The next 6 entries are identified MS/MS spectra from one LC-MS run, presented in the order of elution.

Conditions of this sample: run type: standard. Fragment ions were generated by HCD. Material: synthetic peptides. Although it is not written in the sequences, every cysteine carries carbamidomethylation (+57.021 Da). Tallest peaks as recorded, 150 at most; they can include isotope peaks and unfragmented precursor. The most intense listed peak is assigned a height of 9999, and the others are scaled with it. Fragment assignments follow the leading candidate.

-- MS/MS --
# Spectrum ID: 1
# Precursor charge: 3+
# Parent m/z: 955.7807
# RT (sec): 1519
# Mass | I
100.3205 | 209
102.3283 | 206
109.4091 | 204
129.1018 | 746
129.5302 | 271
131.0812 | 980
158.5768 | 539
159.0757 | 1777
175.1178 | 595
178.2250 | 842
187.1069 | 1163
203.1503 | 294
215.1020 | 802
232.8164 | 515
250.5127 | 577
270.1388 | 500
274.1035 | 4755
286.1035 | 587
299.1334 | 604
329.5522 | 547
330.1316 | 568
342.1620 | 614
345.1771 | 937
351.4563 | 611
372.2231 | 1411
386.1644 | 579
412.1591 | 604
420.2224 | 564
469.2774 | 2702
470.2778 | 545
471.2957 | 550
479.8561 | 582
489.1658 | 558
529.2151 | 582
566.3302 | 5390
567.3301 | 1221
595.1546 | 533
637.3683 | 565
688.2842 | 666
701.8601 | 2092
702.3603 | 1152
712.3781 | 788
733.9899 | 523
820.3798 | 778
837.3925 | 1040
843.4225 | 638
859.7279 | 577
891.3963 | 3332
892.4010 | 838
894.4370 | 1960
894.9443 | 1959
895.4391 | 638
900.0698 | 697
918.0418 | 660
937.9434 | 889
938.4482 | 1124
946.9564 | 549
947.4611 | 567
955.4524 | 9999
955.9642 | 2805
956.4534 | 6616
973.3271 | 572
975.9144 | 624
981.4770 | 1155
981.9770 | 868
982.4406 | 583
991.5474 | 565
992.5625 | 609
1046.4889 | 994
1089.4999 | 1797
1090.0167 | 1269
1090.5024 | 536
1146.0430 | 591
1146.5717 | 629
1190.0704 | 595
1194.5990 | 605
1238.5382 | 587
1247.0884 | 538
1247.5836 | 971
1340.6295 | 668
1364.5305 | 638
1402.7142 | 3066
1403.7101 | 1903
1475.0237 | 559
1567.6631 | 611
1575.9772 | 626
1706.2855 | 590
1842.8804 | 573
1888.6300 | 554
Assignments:
mz,ion
372.2231,y3
469.2774,y4
566.3302,y5
637.3683,y6
991.5474,y9
1402.7142,y13
701.8601,y13^2+
894.4370,y17^2+
937.9434,y18^2+
981.4770,y19^2+
1089.4999,y21^2+
1146.0430,y22^2+
1247.0884,y24^2+
159.0757,b2
274.1035,b3
129.1018,y1-H2O
837.3925,y16-NH3^2+
1238.5382,b25-H2O^2+
131.0812,a2
187.1069,int(DV-CO)
215.1020,int(DV)
299.1334,int(SPN)
330.1316,int(DVD)
386.1644,int(SSPN)
420.2224,int(PPPQ)
470.2778,y4 isotope
567.3301,y5 isotope
702.3603,y13^2+ isotope
894.9443,y17^2+ isotope
895.4391,y17^2+ 2nd isotope
938.4482,y18^2+ isotope
981.9770,y19^2+ isotope
1247.5836,y24^2+ isotope
1403.7101,y13 isotope
Candidate sequences:
#1 SADVDSLSESSPNSSPGPCPEKAPPPQK (near certain)

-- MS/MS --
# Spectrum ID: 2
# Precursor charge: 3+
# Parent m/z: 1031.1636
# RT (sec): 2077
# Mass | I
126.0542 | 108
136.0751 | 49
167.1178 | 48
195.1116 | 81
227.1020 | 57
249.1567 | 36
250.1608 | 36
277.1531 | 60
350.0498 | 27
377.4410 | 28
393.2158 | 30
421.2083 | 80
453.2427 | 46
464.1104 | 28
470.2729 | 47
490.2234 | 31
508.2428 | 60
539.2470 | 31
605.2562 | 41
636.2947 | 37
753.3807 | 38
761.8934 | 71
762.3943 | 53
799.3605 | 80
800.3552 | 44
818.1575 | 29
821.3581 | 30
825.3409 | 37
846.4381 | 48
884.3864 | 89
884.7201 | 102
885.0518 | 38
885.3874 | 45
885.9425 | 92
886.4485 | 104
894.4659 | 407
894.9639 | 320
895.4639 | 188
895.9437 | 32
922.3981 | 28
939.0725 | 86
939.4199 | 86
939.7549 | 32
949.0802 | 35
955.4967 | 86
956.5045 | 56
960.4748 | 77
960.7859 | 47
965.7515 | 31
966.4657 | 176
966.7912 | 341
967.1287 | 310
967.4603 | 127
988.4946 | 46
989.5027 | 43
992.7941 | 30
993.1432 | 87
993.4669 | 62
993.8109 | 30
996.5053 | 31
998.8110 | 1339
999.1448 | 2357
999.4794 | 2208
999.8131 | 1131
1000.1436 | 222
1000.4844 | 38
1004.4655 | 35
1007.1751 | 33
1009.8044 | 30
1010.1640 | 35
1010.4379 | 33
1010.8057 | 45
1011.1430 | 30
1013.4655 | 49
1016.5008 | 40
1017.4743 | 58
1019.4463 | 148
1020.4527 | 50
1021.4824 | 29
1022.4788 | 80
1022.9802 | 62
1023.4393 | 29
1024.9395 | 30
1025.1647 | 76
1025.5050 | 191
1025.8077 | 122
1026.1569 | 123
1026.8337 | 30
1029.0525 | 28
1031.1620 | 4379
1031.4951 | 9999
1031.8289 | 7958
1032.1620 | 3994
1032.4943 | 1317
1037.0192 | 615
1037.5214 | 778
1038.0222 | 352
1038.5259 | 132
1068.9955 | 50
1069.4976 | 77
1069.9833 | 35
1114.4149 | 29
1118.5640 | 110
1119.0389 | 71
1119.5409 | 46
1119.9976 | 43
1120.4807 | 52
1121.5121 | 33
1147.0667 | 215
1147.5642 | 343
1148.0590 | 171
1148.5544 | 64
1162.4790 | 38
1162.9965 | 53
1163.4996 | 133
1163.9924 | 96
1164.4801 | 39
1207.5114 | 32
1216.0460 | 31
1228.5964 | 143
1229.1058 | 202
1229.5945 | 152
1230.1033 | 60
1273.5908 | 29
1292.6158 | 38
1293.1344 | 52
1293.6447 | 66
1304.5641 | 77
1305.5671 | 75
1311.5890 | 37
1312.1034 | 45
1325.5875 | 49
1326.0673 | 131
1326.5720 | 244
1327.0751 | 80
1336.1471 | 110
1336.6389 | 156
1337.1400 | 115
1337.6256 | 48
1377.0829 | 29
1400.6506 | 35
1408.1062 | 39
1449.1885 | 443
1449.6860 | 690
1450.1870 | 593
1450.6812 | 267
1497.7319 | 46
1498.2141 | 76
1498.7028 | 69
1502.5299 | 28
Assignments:
mz,ion
470.2729,y4
955.4967,y8
761.8934,y13^2+
894.4659,y16^2+
988.4946,y18^2+
1037.0192,y19^2+
1118.5640,y20^2+
1147.0667,y21^2+
1228.5964,y22^2+
1292.6158,y23^2+
1336.1471,y24^2+
1400.6506,y25^2+
1449.1885,y26^2+
966.4657,y26^3+
1497.7319,y27^2+
998.8110,y27^3+
195.1116,b2
421.2083,b4
508.2428,b5
636.2947,b6
799.3605,b7
1019.4463,b9
1304.5641,b12
1004.4655,b19^2+
1068.9955,b20^2+
1311.5890,b24^2+
453.2427,y4-NH3
753.3807,y13-NH3^2+
885.9425,y16-NH3^2+
490.2234,b5-H2O
167.1178,a2
393.2158,a4
1025.1647,parent-H2O^3+
1025.5050,parent-NH3^3+
1031.1620,parent^3+
539.2470,int(PPESQ)
605.2562,int(PESQY)
136.0751,Y immonium
762.3943,y13^2+ isotope
886.4485,y16-NH3^2+ isotope
894.9639,y16^2+ isotope
895.4639,y16^2+ 2nd isotope
956.5045,y8 isotope
999.1448,y27^3+ isotope
999.4794,y27^3+ 2nd isotope
999.8131,y27^3+ 3rd isotope
1020.4527,b9 isotope
1031.4951,parent^3+ isotope
1031.8289,parent^3+ 2nd isotope
1032.1620,parent^3+ 3rd isotope
1037.5214,y19^2+ isotope
1038.0222,y19^2+ 2nd isotope
1038.5259,y19^2+ 3rd isotope
1069.4976,b20^2+ isotope
1147.5642,y21^2+ isotope
1148.0590,y21^2+ 2nd isotope
1148.5544,y21^2+ 3rd isotope
1229.1058,y22^2+ isotope
1305.5671,b12 isotope
1336.6389,y24^2+ isotope
1337.1400,y24^2+ 2nd isotope
1449.6860,y26^2+ isotope
1450.1870,y26^2+ 2nd isotope
1450.6812,y26^2+ 3rd isotope
Candidate sequences:
#1 PPPESQYGYPGMPPAPQGREPYPQPPTR (near certain)

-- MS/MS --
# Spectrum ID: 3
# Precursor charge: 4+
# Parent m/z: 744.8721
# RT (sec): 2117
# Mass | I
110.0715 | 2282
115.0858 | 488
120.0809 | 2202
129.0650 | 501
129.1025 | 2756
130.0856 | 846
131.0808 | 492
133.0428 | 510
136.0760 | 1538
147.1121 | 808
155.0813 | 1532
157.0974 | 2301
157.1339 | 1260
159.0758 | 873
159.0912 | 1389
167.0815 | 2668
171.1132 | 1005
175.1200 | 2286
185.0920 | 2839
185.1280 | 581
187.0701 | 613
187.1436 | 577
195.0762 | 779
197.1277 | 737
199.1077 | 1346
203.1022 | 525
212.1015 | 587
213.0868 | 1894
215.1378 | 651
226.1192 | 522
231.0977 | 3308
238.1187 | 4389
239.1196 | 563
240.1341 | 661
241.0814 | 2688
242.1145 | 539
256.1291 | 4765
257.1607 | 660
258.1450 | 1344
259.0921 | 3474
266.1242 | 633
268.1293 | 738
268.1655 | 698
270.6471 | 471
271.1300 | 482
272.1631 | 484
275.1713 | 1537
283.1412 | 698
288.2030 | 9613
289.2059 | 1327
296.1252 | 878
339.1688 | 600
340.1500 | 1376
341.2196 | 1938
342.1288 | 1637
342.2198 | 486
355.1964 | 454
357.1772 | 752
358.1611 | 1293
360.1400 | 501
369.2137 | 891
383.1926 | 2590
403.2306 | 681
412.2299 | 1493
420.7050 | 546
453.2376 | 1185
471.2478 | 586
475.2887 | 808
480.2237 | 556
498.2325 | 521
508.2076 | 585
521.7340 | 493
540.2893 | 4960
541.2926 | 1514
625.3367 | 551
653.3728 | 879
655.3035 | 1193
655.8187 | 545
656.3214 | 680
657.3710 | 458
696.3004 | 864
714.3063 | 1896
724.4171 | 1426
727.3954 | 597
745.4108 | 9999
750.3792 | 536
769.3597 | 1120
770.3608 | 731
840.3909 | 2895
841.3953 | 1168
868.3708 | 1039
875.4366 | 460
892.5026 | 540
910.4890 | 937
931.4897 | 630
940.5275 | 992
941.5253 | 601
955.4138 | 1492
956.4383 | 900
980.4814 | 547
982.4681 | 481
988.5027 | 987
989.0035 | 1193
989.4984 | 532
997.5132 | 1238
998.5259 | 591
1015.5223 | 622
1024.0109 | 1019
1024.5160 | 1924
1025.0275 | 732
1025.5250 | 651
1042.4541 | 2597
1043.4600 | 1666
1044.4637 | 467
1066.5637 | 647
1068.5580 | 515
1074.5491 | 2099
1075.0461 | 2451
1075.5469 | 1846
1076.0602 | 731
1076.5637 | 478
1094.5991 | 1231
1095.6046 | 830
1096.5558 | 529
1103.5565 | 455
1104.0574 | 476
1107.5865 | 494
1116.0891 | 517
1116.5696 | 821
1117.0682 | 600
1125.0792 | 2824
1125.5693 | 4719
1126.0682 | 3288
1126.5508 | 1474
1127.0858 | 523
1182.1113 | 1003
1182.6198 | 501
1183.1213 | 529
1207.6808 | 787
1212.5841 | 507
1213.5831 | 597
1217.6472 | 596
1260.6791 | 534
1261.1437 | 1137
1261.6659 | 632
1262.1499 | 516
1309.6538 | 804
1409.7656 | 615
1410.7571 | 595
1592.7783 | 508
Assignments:
mz,ion
175.1200,y1
288.2030,y2
403.2306,y3
540.2893,y4
270.6471,y4^2+
655.3035,y5
769.3597,y6
840.3909,y7
420.7050,y7^2+
955.4138,y8
1042.4541,y9
521.7340,y9^2+
1212.5841,y11
1592.7783,y15
931.4897,y17^2+
988.5027,y18^2+
1024.0109,y19^2+
1074.5491,y20^2+
1125.0792,y21^2+
750.3792,y21^3+
259.0921,b2
360.1400,b3
1015.5223,y19-NH3^2+
1116.5696,y21-NH3^2+
241.0814,b2-H2O
342.1288,b3-H2O
231.0977,a2
238.1187,int(PSA-H2O)
240.1341,int(GIS-H2O)
242.1145,int(SPG)
256.1291,int(PSA)
258.1450,int(GIS)
268.1655,int(PGI)
272.1631,int(SAI)
355.1964,int(SPGI)
357.1772,int(TPSA)
369.2137,int(PSAI)
110.0715,H immonium
239.1196,int(PSA-H2O) isotope
289.2059,y2 isotope
541.2926,y4 isotope
770.3608,y6 isotope
841.3953,y7 isotope
989.0035,y18^2+ isotope
989.4984,y18^2+ 2nd isotope
1024.5160,y19^2+ isotope
1043.4600,y9 isotope
1044.4637,y9 2nd isotope
1075.0461,y20^2+ isotope
1075.5469,y20^2+ 2nd isotope
1117.0682,y21-NH3^2+ isotope
1213.5831,y11 isotope
Candidate sequences:
#1 EETPSAITTANIRPVSPGISDANDHDLR (near certain)

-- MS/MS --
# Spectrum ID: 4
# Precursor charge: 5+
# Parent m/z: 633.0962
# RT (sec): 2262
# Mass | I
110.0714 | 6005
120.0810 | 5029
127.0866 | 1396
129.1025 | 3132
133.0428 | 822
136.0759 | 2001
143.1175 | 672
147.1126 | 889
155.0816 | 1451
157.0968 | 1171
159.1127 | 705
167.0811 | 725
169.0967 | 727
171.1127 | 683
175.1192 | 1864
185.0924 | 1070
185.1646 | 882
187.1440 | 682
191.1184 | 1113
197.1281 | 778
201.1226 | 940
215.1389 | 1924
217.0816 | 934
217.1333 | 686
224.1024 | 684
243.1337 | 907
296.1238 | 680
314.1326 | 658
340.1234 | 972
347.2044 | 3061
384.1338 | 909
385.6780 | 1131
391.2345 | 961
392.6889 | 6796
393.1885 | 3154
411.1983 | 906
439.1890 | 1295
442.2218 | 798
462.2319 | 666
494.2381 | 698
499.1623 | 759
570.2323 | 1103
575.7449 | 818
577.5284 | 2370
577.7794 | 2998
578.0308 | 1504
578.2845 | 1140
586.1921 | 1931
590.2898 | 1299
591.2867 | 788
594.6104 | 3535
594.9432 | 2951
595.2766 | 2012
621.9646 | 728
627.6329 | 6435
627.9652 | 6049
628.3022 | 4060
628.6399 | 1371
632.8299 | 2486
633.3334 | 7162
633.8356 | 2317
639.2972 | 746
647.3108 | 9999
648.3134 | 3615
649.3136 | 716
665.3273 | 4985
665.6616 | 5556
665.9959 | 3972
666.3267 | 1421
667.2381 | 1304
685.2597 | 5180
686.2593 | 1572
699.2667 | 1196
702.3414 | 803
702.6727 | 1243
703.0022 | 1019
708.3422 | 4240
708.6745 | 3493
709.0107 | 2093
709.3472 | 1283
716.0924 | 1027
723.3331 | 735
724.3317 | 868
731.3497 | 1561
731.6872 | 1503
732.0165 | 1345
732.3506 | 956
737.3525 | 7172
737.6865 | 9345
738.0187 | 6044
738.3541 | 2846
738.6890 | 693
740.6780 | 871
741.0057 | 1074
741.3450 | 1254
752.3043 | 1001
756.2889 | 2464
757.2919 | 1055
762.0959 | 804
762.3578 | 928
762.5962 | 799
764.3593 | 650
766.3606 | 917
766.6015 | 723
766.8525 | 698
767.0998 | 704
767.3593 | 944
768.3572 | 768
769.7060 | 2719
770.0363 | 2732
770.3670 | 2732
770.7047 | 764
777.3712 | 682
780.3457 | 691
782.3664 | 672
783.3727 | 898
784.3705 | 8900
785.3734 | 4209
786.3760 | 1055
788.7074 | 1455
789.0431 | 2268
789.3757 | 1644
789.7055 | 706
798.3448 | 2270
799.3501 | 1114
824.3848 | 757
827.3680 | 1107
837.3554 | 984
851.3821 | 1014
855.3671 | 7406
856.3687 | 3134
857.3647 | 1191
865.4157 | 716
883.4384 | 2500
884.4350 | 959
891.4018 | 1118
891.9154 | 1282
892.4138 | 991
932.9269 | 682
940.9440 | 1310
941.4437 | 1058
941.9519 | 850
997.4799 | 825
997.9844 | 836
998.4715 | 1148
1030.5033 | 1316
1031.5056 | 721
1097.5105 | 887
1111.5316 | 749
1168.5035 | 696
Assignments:
mz,ion
175.1192,y1
347.2044,y3
462.2319,y4
590.2898,y5
647.3108,y6
784.3705,y7
392.6889,y7^2+
883.4384,y8
442.2218,y8^2+
1030.5033,y9
594.6104,y15^3+
940.9440,y16^2+
627.6329,y16^3+
997.4799,y17^2+
665.3273,y17^3+
708.3422,y18^3+
737.3525,y19^3+
769.7060,y20^3+
788.7074,y21^3+
439.1890,b4
570.2323,b5
685.2597,b6
798.3448,b7
855.3671,b8
1168.5035,b11
766.3606,y7-H2O
169.0967,b2-H2O
837.3554,b8-H2O
575.7449,b11-H2O^2+
159.1127,a2
411.1983,a4
827.3680,a8
127.0866,int(GP-CO)
129.1025,int(VG-CO)
143.1175,int(LG-CO)
155.0816,int(GP)
157.0968,int(VG)
167.0811,int(PS-H2O)
171.1127,int(LG)
185.0924,int(PS)
215.1389,int(EL-CO)
217.0816,int(SE)
243.1337,int(EL)
296.1238,int(PSE-H2O)
314.1326,int(PSE)
340.1234,int(SDH)
384.1338,int(DHM)
499.1623,int(DHMD)
110.0714,H immonium
120.0810,F immonium
133.0428,C(cam) immonium
136.0759,Y immonium
393.1885,y7^2+ isotope
594.9432,y15^3+ isotope
595.2766,y15^3+ 2nd isotope
627.9652,y16^3+ isotope
628.3022,y16^3+ 2nd isotope
628.6399,y16^3+ 3rd isotope
648.3134,y6 isotope
649.3136,y6 2nd isotope
665.6616,y17^3+ isotope
665.9959,y17^3+ 2nd isotope
666.3267,y17^3+ 3rd isotope
686.2593,b6 isotope
708.6745,y18^3+ isotope
709.0107,y18^3+ 2nd isotope
709.3472,y18^3+ 3rd isotope
737.6865,y19^3+ isotope
738.0187,y19^3+ 2nd isotope
738.3541,y19^3+ 3rd isotope
770.0363,y20^3+ isotope
770.3670,y20^3+ 2nd isotope
770.7047,y20^3+ 3rd isotope
785.3734,y7 isotope
786.3760,y7 2nd isotope
789.0431,y21^3+ isotope
789.3757,y21^3+ 2nd isotope
789.7055,y21^3+ 3rd isotope
799.3501,b7 isotope
856.3687,b8 isotope
857.3647,b8 2nd isotope
884.4350,y8 isotope
941.4437,y16^2+ isotope
941.9519,y16^2+ 2nd isotope
997.9844,y17^2+ isotope
1031.5056,y9 isotope
Candidate sequences:
#1 VSDHMDLGPSELVGRSCYQFVHGQDATR (near certain)

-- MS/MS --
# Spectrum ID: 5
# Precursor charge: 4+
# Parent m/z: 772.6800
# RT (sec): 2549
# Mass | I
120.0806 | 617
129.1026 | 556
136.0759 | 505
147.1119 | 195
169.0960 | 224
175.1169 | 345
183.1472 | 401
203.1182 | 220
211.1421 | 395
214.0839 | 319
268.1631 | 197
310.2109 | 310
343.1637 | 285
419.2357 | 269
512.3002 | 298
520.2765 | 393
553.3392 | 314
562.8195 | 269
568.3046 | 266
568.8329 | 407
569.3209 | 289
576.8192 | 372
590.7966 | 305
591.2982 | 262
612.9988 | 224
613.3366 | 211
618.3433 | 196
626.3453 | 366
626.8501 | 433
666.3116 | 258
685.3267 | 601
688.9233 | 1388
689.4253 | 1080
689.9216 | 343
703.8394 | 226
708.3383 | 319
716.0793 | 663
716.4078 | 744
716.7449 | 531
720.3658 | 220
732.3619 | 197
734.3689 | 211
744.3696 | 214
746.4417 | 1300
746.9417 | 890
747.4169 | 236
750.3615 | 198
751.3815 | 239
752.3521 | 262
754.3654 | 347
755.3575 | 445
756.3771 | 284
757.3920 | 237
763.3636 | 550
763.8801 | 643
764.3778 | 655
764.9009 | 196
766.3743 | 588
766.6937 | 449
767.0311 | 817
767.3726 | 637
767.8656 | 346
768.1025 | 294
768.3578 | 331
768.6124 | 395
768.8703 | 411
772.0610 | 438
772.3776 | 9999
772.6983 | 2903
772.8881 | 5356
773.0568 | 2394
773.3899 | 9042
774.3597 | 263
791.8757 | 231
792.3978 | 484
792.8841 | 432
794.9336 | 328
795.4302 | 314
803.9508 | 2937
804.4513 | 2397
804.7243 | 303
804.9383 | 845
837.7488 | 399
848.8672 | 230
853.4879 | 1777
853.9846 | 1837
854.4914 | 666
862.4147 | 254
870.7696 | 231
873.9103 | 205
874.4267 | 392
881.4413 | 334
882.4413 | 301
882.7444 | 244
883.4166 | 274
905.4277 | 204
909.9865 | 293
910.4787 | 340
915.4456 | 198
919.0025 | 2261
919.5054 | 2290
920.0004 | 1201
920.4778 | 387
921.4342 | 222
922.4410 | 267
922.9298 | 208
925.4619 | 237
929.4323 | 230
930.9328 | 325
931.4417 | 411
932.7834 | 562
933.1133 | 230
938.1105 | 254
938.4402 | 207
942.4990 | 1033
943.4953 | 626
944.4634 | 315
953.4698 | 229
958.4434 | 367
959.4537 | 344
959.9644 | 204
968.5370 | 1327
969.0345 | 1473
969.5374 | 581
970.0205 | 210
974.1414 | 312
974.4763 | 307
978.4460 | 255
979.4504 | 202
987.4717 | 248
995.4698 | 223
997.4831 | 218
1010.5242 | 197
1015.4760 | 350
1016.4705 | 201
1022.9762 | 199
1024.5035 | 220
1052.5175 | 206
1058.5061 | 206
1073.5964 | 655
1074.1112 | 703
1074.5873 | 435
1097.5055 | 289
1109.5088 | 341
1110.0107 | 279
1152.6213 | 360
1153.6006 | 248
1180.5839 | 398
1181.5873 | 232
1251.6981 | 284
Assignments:
mz,ion
175.1169,y1
553.3392,y9^2+
688.9233,y12^2+
746.4417,y13^2+
803.9508,y14^2+
853.4879,y15^2+
569.3209,y15^3+
919.0025,y16^2+
612.9988,y16^3+
968.5370,y17^2+
1073.5964,y19^2+
716.0793,y19^3+
942.4990,b9
520.2765,b10^2+
1152.6213,b11
576.8192,b11^2+
1251.6981,b12
626.3453,b12^2+
794.9336,y14-H2O^2+
909.9865,y16-H2O^2+
925.4619,b9-NH3
568.3046,b11-NH3^2+
310.2109,int(PLV)
613.3366,y16^3+ isotope
626.8501,b12^2+ isotope
689.4253,y12^2+ isotope
689.9216,y12^2+ 2nd isotope
716.4078,y19^3+ isotope
716.7449,y19^3+ 2nd isotope
746.9417,y13^2+ isotope
795.4302,y14-H2O^2+ isotope
804.4513,y14^2+ isotope
853.9846,y15^2+ isotope
854.4914,y15^2+ 2nd isotope
919.5054,y16^2+ isotope
920.0004,y16^2+ 2nd isotope
943.4953,b9 isotope
969.0345,y17^2+ isotope
969.5374,y17^2+ 2nd isotope
Candidate sequences:
#1 SKSVQLNGQPLVMVDDGTLPELKPRPLR (very likely)

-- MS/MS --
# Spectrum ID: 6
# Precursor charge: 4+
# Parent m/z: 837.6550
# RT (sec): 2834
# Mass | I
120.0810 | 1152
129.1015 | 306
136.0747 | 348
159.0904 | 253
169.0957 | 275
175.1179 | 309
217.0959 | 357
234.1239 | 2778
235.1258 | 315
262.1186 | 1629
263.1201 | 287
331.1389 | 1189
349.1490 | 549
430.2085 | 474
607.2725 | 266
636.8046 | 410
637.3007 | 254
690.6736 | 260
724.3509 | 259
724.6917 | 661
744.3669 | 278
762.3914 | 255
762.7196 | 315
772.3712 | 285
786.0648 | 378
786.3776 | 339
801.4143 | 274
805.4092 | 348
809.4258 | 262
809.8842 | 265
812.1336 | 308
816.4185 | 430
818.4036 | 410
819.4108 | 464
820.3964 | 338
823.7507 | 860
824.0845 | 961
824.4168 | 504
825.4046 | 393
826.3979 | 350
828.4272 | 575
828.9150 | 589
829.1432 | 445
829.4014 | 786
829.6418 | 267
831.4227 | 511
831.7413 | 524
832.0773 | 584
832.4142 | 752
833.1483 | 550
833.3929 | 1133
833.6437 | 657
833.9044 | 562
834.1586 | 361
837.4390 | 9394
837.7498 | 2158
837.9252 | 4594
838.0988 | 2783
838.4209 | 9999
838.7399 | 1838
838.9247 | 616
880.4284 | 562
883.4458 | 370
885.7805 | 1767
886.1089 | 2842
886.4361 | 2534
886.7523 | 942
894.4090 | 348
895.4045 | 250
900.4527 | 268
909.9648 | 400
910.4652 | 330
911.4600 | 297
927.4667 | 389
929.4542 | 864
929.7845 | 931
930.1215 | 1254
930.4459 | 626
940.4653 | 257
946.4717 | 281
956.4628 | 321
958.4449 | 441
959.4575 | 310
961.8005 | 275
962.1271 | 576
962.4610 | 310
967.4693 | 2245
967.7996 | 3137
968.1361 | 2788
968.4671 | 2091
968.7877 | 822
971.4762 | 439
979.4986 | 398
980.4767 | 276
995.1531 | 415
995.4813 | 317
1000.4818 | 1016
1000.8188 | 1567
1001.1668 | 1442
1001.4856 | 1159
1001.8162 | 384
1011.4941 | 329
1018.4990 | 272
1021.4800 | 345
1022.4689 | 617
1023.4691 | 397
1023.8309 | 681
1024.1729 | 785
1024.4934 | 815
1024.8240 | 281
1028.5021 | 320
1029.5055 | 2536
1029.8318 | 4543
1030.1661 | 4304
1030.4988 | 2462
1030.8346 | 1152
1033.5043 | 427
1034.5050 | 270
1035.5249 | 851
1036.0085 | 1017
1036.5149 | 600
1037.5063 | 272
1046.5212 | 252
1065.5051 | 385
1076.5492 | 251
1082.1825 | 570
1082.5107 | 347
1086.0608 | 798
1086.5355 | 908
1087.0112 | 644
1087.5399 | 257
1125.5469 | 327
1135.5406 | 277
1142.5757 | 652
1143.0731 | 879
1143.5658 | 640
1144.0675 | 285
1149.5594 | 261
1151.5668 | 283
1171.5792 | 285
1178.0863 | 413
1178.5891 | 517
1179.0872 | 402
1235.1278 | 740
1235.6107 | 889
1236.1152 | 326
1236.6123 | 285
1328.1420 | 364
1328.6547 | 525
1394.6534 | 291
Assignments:
mz,ion
175.1179,y1
894.4090,y7
1022.4689,y8
1135.5406,y9
636.8046,y10^2+
1035.5249,y17^2+
690.6736,y17^3+
724.3509,y18^3+
1142.5757,y19^2+
1178.0863,y20^2+
1235.1278,y21^2+
823.7507,y21^3+
1328.1420,y22^2+
885.7805,y22^3+
929.4542,y23^3+
967.4693,y24^3+
1000.4818,y25^3+
1029.5055,y26^3+
262.1186,b2
349.1490,b3
331.1389,b3-H2O
430.2085,b4-H2O
234.1239,a2
833.1483,parent-H2O^4+
833.3929,parent-NH3^4+
120.0810,F immonium
159.0904,W immonium
235.1258,a2 isotope
263.1201,b2 isotope
637.3007,y10^2+ isotope
724.6917,y18^3+ isotope
824.0845,y21^3+ isotope
824.4168,y21^3+ 2nd isotope
833.6437,parent-NH3^4+ isotope
886.1089,y22^3+ isotope
886.4361,y22^3+ 2nd isotope
895.4045,y7 isotope
929.7845,y23^3+ isotope
930.1215,y23^3+ 2nd isotope
967.7996,y24^3+ isotope
968.1361,y24^3+ 2nd isotope
968.4671,y24^3+ 3rd isotope
1000.8188,y25^3+ isotope
1023.4691,y8 isotope
1029.8318,y26^3+ isotope
1030.1661,y26^3+ 2nd isotope
1030.4988,y26^3+ 3rd isotope
1143.0731,y19^2+ isotope
1143.5658,y19^2+ 2nd isotope
1144.0675,y19^2+ 3rd isotope
1178.5891,y20^2+ isotope
1179.0872,y20^2+ 2nd isotope
1328.6547,y22^2+ isotope
Candidate sequences:
#1 NFSVNMWNAITPLRTSQDHLQENFSNQR (near certain)